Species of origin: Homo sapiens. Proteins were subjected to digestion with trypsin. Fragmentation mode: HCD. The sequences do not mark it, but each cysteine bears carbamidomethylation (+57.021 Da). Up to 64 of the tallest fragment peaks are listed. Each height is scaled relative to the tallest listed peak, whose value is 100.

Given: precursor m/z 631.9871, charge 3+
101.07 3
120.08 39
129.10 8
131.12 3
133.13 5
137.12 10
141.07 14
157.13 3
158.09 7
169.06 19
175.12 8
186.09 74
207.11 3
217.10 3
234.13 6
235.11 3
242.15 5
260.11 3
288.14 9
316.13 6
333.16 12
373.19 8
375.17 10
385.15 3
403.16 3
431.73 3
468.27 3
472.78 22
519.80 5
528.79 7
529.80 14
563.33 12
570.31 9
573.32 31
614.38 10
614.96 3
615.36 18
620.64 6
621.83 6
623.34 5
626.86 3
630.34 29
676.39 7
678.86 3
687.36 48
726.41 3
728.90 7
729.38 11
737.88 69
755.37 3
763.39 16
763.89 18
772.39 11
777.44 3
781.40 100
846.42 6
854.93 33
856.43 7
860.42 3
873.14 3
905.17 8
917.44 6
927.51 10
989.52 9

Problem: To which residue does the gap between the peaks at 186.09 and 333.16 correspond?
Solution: The interval measures 147.07 and matches phenylalanine (F), residue mass 147.07.

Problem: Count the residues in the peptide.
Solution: 18 amino acid residues.

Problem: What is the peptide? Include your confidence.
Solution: ANFSTNNSNPGARPPPPR
ID confidence: 0.99
Close rivals: -

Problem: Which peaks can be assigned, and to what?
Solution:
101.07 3 unknown
120.08 39 Imm-F
129.10 8 unknown
131.12 3 unknown
133.13 5 unknown
137.12 10 unknown
141.07 14 unknown
157.13 3 unknown
158.09 7 a2+
169.06 19 b2-NH3+
175.12 8 y1+
186.09 74 b2+
207.11 3 int FS-CO
217.10 3 int FS-H2O
234.13 6 unknown
235.11 3 int FS
242.15 5 unknown
260.11 3 unknown
288.14 9 unknown
316.13 6 b3-NH3+
333.16 12 b3+
373.19 8 unknown
375.17 10 unknown
385.15 3 unknown
403.16 3 b4-NH3+
431.73 3 unknown
468.27 3 unknown
472.78 22 y9++
519.80 5 unknown
528.79 7 unknown
529.80 14 y10++
563.33 12 y5+
570.31 9 unknown
573.32 31 y11++
614.38 10 unknown
614.96 3 unknown
615.36 18 unknown
620.64 6 unknown
621.83 6 y12-NH3++
623.34 5 unknown
626.86 3 unknown
630.34 29 y12++
676.39 7 unknown
678.86 3 unknown
687.36 48 y13++
726.41 3 unknown
728.90 7 unknown
729.38 11 y14-NH3++
737.88 69 y14++
755.37 3 unknown
763.39 16 unknown
763.89 18 unknown
772.39 11 y15-H2O++
777.44 3 unknown
781.40 100 y15++
846.42 6 y16-NH3++
854.93 33 y16++
856.43 7 unknown
860.42 3 b17++
873.14 3 unknown
905.17 8 unknown
917.44 6 unknown
927.51 10 y9-NH3+
989.52 9 unknown

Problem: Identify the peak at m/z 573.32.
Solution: Ion: y11++. m/z: 573.32. Corresponds to the last 11 residues (SNPGARPPPPR), charge 2+.

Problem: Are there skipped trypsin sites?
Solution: The peptide contains none.